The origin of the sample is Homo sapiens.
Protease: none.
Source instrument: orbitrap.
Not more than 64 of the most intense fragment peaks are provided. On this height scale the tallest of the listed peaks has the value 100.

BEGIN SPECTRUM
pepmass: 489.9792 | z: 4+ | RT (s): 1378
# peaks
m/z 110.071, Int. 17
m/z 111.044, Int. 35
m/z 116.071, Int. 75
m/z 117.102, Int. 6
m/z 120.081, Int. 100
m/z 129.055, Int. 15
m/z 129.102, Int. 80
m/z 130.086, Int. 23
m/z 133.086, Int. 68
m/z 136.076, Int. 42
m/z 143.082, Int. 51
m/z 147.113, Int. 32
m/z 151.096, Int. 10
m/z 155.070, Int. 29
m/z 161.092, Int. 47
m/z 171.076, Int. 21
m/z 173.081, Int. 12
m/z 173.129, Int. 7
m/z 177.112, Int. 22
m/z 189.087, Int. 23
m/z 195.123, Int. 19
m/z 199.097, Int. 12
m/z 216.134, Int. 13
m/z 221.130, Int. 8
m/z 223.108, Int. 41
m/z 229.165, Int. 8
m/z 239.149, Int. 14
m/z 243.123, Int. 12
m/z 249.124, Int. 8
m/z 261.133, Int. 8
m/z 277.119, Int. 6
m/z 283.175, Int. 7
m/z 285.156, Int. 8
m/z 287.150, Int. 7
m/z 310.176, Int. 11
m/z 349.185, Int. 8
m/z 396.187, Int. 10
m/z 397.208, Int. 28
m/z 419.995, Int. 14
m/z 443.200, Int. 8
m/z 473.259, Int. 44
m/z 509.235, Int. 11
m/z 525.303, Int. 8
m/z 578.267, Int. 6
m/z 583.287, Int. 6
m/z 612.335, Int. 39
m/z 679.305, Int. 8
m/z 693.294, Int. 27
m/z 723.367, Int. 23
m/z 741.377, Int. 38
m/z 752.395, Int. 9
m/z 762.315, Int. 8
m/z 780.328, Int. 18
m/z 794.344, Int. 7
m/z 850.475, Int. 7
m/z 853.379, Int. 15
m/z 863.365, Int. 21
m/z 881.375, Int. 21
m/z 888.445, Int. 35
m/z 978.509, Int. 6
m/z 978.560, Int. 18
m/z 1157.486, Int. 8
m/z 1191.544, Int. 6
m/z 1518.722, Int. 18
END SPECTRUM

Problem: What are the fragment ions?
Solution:
immonium F 120.08
y1-H2O 129.10
y1-NH3 130.09
immonium Y 136.08
y1 147.11
a2 161.09
b2-H2O 171.08
b2 189.09
y2 310.18
y3 397.21
int. NRGD 443.20
y4 525.30
y5 612.34
y6-H2O 723.37
y6 741.38
a8 853.38
b8-H2O 863.37
b8 881.38
y7 888.45
y10 1191.54
y13 1518.72

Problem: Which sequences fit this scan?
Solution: STSYNRGDSTFESKSYK, 0.99